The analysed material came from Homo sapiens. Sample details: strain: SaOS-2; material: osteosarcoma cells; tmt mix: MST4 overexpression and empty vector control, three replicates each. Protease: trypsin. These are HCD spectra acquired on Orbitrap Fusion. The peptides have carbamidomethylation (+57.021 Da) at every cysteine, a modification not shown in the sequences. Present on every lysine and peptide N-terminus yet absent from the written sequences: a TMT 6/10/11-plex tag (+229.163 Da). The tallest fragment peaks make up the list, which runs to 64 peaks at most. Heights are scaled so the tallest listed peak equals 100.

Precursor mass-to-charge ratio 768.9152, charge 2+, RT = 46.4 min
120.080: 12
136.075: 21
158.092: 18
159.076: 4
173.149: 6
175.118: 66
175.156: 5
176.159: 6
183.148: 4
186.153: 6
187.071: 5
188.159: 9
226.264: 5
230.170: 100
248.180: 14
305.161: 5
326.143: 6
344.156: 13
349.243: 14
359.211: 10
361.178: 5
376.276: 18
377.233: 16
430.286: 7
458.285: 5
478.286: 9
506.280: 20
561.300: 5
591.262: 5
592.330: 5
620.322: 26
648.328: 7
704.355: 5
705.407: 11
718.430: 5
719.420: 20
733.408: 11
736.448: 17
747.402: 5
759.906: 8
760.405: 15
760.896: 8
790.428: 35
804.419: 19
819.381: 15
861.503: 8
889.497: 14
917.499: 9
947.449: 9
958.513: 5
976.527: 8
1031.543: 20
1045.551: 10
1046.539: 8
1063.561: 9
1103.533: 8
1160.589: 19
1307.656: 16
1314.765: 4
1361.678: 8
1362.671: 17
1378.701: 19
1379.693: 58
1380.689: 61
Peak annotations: y1 +R = 175.118 | y3 +GE = 361.178 | y5 +SL = 561.300 | y6 +S = 648.328 | y7 +V = 747.402 | y8 +G = 804.419 | y9 +L = 917.499 | y10 +N = 1031.543 | y11 +E = 1160.589 | b1 +F = 377.233 | b2 +E = 506.280 | b3 +N = 620.322 | b4 +L = 733.408 | b5 +G = 790.428 | b6 +V = 889.497 | b7 +S = 976.527 | b8 +S = 1063.561 | y1-17 = 158.092 | y3-17 = 344.156 | b7-18 = 958.513 | b8-18 = 1045.551 | b8-17 = 1046.539 | a1 = 349.243 | a2 = 478.286 | a3 = 592.330 | a4 = 705.407 | a6 = 861.503 | precursor-18^2 = 759.906 | precursor-17^2 = 760.405 | GE-28 internal = 159.076 | GE internal = 187.071 | imm(F) = 120.080 | cleaved tag = 230.170
Candidate peptides:
#1 FENLGVSSLGER, probability 0.99
Chemical formula: C64[13C]4H110N17[15N]O22
Calculated monoisotopic mass: 1535.8147 Da
Mass error: +0.8 ppm
Bonds covered: 10 of 11
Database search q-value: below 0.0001
From protein: Deoxynucleoside triphosphate triphosphohydrolase SAMHD1 (SAMHD1, Q9Y3Z3)
Order not shown by the fragments: G10-E11